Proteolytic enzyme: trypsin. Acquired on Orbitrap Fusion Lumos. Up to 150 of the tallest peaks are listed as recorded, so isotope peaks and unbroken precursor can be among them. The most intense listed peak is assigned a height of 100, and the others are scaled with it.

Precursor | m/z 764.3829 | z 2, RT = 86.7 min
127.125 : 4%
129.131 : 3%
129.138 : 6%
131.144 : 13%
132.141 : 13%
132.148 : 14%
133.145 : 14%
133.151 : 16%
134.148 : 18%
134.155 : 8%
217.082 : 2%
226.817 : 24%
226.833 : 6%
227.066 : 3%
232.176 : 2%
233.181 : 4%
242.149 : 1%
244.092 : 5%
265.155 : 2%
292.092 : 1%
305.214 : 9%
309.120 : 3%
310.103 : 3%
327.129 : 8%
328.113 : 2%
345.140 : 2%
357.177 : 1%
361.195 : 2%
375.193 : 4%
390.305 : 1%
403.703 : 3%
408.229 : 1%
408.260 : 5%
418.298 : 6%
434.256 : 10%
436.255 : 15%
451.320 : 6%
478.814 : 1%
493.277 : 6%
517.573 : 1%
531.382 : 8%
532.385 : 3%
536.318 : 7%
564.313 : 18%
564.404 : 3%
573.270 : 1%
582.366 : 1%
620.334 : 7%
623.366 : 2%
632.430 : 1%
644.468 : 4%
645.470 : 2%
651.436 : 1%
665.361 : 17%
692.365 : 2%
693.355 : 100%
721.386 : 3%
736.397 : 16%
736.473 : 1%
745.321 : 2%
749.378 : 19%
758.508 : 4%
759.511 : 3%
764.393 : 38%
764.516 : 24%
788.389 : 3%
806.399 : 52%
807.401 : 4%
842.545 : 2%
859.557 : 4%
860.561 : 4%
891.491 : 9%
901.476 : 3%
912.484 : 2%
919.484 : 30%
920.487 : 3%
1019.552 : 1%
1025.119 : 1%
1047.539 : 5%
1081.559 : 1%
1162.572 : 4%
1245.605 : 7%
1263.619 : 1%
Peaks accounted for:
265.155: y2+ +VF
434.256: b1+ +[TMTpro]-E
620.334: b2+ +W
749.378: b3+ +E
806.399: b4+ +G
919.484: b5+ +L
1047.539: b6+ +Q
1162.572: b7+ +D
1263.619: b8+ +T
788.389: b4-H2O+
901.476: b5-H2O+
1245.605: b8-H2O+
721.386: a3+
891.491: a5+
1019.552: a6+
327.129: internal QDT-H2O
345.140: internal QDT
357.177: internal LQD
305.214: tag ion
127.125: tag reporter
129.131: tag reporter
129.138: tag reporter
131.144: tag reporter
132.141: tag reporter
132.148: tag reporter
133.145: tag reporter
133.151: tag reporter
134.148: tag reporter
134.155: tag reporter
807.401: b4+ 13C
920.487: b5+ 13C
Top candidate: [TMTpro]-EWEGLQDTVF
Reliability: confident, 99%
Chemical formula: C64[13C]7H103N13[15N]2O22
Calculated mass: 1526.7578 Da
Precursor mass error: -4.3 ppm
Neutral mass: 1526.751 Da
Specificity: one end was not made by the enzyme